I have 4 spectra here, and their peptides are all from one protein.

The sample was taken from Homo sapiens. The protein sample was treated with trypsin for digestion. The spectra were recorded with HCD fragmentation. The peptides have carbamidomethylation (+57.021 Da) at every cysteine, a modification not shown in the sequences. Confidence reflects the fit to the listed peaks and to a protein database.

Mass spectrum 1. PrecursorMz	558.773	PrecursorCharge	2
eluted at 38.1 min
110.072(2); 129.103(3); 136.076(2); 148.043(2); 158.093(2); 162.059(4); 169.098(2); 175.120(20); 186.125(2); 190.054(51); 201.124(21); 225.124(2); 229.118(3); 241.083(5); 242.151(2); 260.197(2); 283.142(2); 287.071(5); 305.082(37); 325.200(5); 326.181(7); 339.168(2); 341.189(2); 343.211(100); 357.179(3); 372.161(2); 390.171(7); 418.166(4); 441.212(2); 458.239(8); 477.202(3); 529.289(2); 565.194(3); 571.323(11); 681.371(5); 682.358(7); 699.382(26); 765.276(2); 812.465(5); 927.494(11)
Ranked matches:
* (+42.01)-M(+15.99)DIQLDPAR (prob. 99%)
Interpreted peaks:
110.072(2) "unknown"; 129.103(3) "unknown"; 136.076(2) "unknown"; 148.043(2) "unknown"; 158.093(2) "y1-NH3+"; 162.059(4) "a1+"; 169.098(2) "int PA"; 175.120(20) "y1+"; 186.125(2) "unknown"; 190.054(51) "b1+"; 201.124(21) "int DI-CO"; 225.124(2) "unknown"; 229.118(3) "int DI"; 241.083(5) "b2-CH4SO+"; 242.151(2) "int IQ"; 260.197(2) "unknown"; 283.142(2) "unknown"; 287.071(5) "b2-H2O+"; 305.082(37) "b2+"; 325.200(5) "y3-H2O+"; 326.181(7) "y3-NH3+"; 339.168(2) "unknown"; 341.189(2) "y6-H2O++"; 343.211(100) "y3+"; 357.179(3) "int DIQ"; 372.161(2) "unknown"; 390.171(7) "a3+"; 418.166(4) "b3+"; 441.212(2) "y4-NH3+"; 458.239(8) "y4+"; 477.202(3) "unknown"; 529.289(2) "unknown"; 565.194(3) "unknown"; 571.323(11) "y5+"; 681.371(5) "y6-H2O+"; 682.358(7) "y6-NH3+"; 699.382(26) "y6+"; 765.276(2) "unknown"; 812.465(5) "y7+"; 927.494(11) "y8+"

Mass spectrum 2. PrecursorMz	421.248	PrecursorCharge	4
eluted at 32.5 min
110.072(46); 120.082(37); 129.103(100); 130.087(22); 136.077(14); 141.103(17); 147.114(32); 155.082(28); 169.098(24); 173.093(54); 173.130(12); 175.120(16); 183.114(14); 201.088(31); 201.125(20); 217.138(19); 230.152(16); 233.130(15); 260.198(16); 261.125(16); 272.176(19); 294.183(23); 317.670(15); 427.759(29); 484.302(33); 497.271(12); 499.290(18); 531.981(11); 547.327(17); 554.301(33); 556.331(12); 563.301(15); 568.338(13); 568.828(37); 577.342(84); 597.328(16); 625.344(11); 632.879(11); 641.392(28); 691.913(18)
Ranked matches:
* AEVTKWIGVNRRPR (prob. 99%)
Interpreted peaks:
110.072(46) "unknown"; 120.082(37) "unknown"; 129.103(100) "unknown"; 130.087(22) "unknown"; 136.077(14) "unknown"; 141.103(17) "unknown"; 147.114(32) "unknown"; 155.082(28) "unknown"; 169.098(24) "unknown"; 173.093(54) "a2+"; 173.130(12) "unknown"; 175.120(16) "y1+"; 183.114(14) "unknown"; 201.088(31) "b2+"; 201.125(20) "unknown"; 217.138(19) "unknown"; 230.152(16) "unknown"; 233.130(15) "unknown"; 260.198(16) "unknown"; 261.125(16) "unknown"; 272.176(19) "y2+"; 294.183(23) "unknown"; 317.670(15) "unknown"; 427.759(29) "y7++"; 484.302(33) "y8++"; 497.271(12) "unknown"; 499.290(18) "unknown"; 531.981(11) "unknown"; 547.327(17) "unknown"; 554.301(33) "unknown"; 556.331(12) "unknown"; 563.301(15) "unknown"; 568.338(13) "unknown"; 568.828(37) "y9-NH3++"; 577.342(84) "y9++"; 597.328(16) "unknown"; 625.344(11) "unknown"; 632.879(11) "y10-NH3++"; 641.392(28) "y10++"; 691.913(18) "y11++"

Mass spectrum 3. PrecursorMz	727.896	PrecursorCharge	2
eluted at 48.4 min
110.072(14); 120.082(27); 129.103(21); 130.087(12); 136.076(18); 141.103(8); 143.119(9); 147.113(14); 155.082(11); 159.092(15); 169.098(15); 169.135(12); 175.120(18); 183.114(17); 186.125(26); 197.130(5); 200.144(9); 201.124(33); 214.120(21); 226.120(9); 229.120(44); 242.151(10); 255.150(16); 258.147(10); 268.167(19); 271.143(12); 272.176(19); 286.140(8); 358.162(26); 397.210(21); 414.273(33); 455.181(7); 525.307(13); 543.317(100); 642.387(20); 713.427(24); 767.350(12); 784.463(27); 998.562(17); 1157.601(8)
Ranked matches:
* VEEVDVAAVPGLEK (prob. 99%)
Interpreted peaks:
110.072(14) "unknown"; 120.082(27) "unknown"; 129.103(21) "y1-H2O+"; 130.087(12) "y1-NH3+"; 136.076(18) "unknown"; 141.103(8) "unknown"; 143.119(9) "unknown"; 147.113(14) "y1+"; 155.082(11) "int PG"; 159.092(15) "unknown"; 169.098(15) "unknown"; 169.135(12) "int VP-CO"; 175.120(18) "unknown"; 183.114(17) "unknown"; 186.125(26) "unknown"; 197.130(5) "int VP"; 200.144(9) "unknown"; 201.124(33) "a2+"; 214.120(21) "unknown"; 226.120(9) "unknown"; 229.120(44) "b2+"; 242.151(10) "int VAA"; 255.150(16) "unknown"; 258.147(10) "y2-H2O+"; 268.167(19) "int AVP"; 271.143(12) "unknown"; 272.176(19) "unknown"; 286.140(8) "int DVA"; 358.162(26) "b3+"; 397.210(21) "int PGLE"; 414.273(33) "unknown"; 455.181(7) "unknown"; 525.307(13) "y5-H2O+"; 543.317(100) "y5+"; 642.387(20) "y6+"; 713.427(24) "y7+"; 767.350(12) "unknown"; 784.463(27) "y8+"; 998.562(17) "y10+"; 1157.601(8) "unknown"

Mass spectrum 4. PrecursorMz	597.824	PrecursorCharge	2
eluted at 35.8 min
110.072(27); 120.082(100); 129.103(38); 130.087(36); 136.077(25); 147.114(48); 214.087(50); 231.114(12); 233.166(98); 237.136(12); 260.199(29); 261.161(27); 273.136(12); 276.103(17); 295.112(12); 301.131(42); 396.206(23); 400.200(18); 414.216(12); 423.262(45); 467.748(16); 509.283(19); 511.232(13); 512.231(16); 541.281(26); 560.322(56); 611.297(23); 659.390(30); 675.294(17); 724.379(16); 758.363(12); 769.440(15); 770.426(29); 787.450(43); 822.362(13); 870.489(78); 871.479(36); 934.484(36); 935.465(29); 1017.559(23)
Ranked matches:
* IFM(+15.99)QVHYLK (prob. 99%)
Interpreted peaks:
110.072(27) "H immonium"; 120.082(100) "F immonium"; 129.103(38) "y1-H2O+"; 130.087(36) "y1-NH3+"; 136.077(25) "Y immonium"; 147.114(48) "y1+"; 214.087(50) "unknown"; 231.114(12) "unknown"; 233.166(98) "a2+"; 237.136(12) "int VH"; 260.199(29) "y2+"; 261.161(27) "b2+"; 273.136(12) "int HY-CO"; 276.103(17) "int M(+15.99)Q"; 295.112(12) "int FM(+15.99)"; 301.131(42) "int HY"; 396.206(23) "unknown"; 400.200(18) "int VHY"; 414.216(12) "int HYL"; 423.262(45) "y3+"; 467.748(16) "y7++"; 509.283(19) "y8-CH4SO++"; 511.232(13) "unknown"; 512.231(16) "int M(+15.99)QVH"; 541.281(26) "y8++"; 560.322(56) "y4+"; 611.297(23) "unknown"; 659.390(30) "y5+"; 675.294(17) "unknown"; 724.379(16) "unknown"; 758.363(12) "unknown"; 769.440(15) "unknown"; 770.426(29) "y6-NH3+"; 787.450(43) "y6+"; 822.362(13) "unknown"; 870.489(78) "y7-CH4SO+"; 871.479(36) "unknown"; 934.484(36) "y7+"; 935.465(29) "unknown"; 1017.559(23) "y8-CH4SO+"

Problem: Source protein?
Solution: Aminopeptidase O (AOPEP, Q8N6M6).

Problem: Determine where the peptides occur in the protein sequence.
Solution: MDIQLDPAR (1-9), VEEVDVAAVPGLEK (156-169), IFMQVHYLK (580-588), AEVTKWIGVNRRPR (679-692).

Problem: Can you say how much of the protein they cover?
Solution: They cover 46 of 819 residues (6%).